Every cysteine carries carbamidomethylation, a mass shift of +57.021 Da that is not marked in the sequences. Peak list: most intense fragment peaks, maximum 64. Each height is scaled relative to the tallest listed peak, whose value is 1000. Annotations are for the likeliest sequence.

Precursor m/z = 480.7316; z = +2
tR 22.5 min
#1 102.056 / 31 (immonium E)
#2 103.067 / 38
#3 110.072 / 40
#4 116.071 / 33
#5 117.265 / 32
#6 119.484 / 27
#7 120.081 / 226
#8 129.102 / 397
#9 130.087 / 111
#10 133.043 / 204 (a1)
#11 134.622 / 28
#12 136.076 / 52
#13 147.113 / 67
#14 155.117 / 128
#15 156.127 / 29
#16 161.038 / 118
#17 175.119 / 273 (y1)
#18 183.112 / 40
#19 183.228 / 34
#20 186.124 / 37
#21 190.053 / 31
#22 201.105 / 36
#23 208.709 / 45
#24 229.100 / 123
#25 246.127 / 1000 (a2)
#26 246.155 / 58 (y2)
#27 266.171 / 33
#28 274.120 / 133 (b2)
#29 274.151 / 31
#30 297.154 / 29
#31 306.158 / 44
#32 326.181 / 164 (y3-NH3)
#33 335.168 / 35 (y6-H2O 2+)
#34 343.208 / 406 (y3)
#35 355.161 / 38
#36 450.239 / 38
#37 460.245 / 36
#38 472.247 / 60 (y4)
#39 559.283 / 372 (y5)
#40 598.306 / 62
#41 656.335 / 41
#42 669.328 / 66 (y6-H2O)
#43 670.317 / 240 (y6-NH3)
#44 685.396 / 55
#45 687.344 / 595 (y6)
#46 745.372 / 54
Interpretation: CLQSEPAR - 0.99
Modified residues: only the fixed ones
Formula: C38H65N13O14S
Calculated mass: 959.4495 Da
Bonds covered: 6 of 7
Source protein: Nuclear receptor-binding protein (NRBP1, Q9UHY1)
Location: 307-314
Measured neutral mass: 959.449 Da
Order not fixed by the main ion series: C1-L2

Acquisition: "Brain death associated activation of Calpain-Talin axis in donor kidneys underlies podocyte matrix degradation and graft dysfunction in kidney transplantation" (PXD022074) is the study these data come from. Source organism: Homo sapiens. Proteins were proteolysed with trypsin. Data were collected on Q Exactive HF.